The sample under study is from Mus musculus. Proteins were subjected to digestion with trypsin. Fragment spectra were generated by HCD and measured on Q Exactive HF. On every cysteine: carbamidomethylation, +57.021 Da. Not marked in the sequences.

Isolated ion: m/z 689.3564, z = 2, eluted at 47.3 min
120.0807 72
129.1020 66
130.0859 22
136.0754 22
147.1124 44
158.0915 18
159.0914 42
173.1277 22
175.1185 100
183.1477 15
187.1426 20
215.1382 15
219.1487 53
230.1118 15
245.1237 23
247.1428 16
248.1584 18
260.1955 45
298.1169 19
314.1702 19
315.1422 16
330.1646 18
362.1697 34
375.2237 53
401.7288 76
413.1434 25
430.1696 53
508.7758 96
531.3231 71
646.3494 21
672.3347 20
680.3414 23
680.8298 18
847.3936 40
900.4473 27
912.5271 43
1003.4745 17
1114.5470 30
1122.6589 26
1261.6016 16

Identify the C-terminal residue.
Arginine, written R.

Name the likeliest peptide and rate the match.
VFDVDRDGVLSR
Confidence: very high, 99%
Could also be: -

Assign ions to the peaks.
175.1185 y1 | 508.7758 y9²⁺ | 401.7288 y7²⁺ | 120.0807 immonium F | 531.3231 y5 | 219.1487 a2 | 847.3936 b7 | 362.1697 b3 | 1114.5470 y10-NH3 | 900.4473 y8-NH3 | 245.1237 y2-NH3 | 646.3494 y6 | 158.0915 y1-NH3 | 1003.4745 b9 | 1261.6016 y11-NH3 | 247.1428 b2